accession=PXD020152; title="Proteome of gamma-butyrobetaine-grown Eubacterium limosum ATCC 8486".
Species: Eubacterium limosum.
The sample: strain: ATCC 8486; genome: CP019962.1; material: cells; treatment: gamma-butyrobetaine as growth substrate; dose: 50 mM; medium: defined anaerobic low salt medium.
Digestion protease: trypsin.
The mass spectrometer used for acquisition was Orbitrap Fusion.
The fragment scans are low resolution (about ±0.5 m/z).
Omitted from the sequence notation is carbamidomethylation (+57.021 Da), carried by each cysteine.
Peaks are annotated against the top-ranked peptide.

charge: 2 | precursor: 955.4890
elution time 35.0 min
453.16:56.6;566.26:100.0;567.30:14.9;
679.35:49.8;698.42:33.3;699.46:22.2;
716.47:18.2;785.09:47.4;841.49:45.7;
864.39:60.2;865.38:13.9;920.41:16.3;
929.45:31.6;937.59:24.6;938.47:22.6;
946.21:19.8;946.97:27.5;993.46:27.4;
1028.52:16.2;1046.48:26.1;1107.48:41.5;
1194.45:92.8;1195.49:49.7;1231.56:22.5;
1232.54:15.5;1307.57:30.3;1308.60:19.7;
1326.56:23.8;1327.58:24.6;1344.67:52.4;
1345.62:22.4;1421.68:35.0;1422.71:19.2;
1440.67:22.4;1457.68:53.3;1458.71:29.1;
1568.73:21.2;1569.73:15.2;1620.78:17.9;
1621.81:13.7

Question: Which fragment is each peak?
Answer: 453.16 [y3 +YDR], 566.26 [y4 +L], 679.35 [y5 +I], 864.39 [y7 +GQ], 993.46 [y8 +E], 1107.48 [y9 +N], 1194.45 [y10 +S], 1307.57 [y11 +L], 1421.68 [y12 +N], 1568.73 [y13 +F], 785.09 [y13^2], 841.49 [y14^2 +I], 716.47 [b6], 1046.48 [b9 +SNE], 1231.56 [b11 +GQ], 1344.67 [b12 +I], 1457.68 [b13 +L], 1620.78 [b14 +Y], 698.42 [b6-H2O], 1028.52 [b9-H2O], 1326.56 [b12-H2O], 1327.58 [b12-NH3], 1440.67 [b13-NH3], 946.21 [p-H2O^2], 567.30 [y4 isotope], 865.38 [y7 isotope], 1195.49 [y10 isotope], 1232.54 [b11 isotope], 1308.60 [y11 isotope], 1345.62 [b12 isotope], 1422.71 [y12 isotope], 1458.71 [b13 isotope], 1569.73 [y13 isotope], 1621.81 [b14 isotope]

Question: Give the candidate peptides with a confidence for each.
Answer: EVIFNLSNEGQILYDR
ID confidence: 0.99
Lower-ranked matches: none found

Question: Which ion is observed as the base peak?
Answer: m/z 566.26 is identified as y4, representing the last 4 residues (LYDR), charge 1+.

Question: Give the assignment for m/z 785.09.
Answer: Peak at m/z 785.09, assigned y13^2: the last 13 residues (FNLSNEGQILYDR), charge 2+.